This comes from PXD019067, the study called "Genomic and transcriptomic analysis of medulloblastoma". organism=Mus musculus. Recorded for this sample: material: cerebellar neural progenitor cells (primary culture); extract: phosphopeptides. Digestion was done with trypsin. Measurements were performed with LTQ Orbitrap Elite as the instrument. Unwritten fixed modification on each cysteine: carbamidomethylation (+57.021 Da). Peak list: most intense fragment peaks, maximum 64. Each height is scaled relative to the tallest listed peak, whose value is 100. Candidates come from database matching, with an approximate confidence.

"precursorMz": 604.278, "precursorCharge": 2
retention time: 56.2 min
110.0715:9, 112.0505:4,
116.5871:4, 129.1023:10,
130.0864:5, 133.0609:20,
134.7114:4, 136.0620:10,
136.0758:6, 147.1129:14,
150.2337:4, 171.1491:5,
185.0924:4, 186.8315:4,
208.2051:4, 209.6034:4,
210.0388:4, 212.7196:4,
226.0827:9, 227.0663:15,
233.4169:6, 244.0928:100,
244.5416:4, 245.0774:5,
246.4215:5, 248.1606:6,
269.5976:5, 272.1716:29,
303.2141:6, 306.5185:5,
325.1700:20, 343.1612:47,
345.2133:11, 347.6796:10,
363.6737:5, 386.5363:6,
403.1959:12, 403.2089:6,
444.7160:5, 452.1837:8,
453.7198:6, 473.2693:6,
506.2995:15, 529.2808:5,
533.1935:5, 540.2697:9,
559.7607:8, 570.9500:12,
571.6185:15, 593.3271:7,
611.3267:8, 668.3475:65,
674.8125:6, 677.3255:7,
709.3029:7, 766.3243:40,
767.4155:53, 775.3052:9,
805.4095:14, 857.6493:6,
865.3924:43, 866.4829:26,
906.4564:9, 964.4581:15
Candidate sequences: {"DQVVGGNVS[Phospho]PR": "99%"}
Modifications: phosphorylation on S9; Elemental formula: C46H79N16O20P; Matched intensity: 55%; Backbone bonds with an ion: 5 of 10; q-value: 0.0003
Matched peaks: 272.1716 y2, 709.3029 y6, 766.3243 y7, 865.3924 y8, 964.4581 y9, 244.0928 b2, 343.1612 b3, 611.3267 y6-H3PO4, 668.3475 y7-H3PO4, 767.4155 y8-H3PO4, 866.4829 y9-H3PO4, 226.0827 b2-H2O, 227.0663 b2-NH3